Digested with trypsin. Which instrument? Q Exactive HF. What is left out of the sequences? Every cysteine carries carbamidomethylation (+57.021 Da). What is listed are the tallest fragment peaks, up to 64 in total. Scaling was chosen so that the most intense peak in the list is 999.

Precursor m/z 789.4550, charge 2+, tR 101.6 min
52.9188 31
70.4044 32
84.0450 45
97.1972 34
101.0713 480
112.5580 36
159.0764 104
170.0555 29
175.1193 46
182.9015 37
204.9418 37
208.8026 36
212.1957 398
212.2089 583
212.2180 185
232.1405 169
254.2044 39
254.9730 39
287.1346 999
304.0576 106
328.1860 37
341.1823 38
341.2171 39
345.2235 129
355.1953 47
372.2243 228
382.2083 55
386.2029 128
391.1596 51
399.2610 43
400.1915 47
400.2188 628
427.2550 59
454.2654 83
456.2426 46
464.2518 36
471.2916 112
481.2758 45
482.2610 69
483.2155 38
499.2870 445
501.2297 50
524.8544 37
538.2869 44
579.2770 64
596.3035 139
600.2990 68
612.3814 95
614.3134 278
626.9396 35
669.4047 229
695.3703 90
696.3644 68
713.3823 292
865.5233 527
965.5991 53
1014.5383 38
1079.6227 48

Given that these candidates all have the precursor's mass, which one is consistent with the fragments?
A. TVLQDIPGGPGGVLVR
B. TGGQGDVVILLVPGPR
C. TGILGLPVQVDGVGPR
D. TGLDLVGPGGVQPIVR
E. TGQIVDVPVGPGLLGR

E
Matched b and y ions per candidate: 1 for A, 2 for B, 3 for C, 3 for D and 13 for E.

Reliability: 0.99
Labelled peaks:
- immonium Q-NH3, 84.0450
- immonium Q, 101.0713
- b2, 159.0764
- y1, 175.1193
- y2, 232.1405
- b3, 287.1346
- internal IVD, 328.1860
- internal QIV, 341.2171
- y3, 345.2235
- a4, 372.2243
- b4-H2O, 382.2083
- b4, 400.2188
- internal IVDV, 427.2550
- internal QIVD, 456.2426
- a5, 471.2916
- b5-H2O, 481.2758
- b5-NH3, 482.2610
- b5, 499.2870
- b6-H2O, 596.3035
- y6, 612.3814
- b6, 614.3134
- y7, 669.4047
- b7-H2O, 695.3703
- b7, 713.3823
- y9, 865.5233
- y11, 1079.6227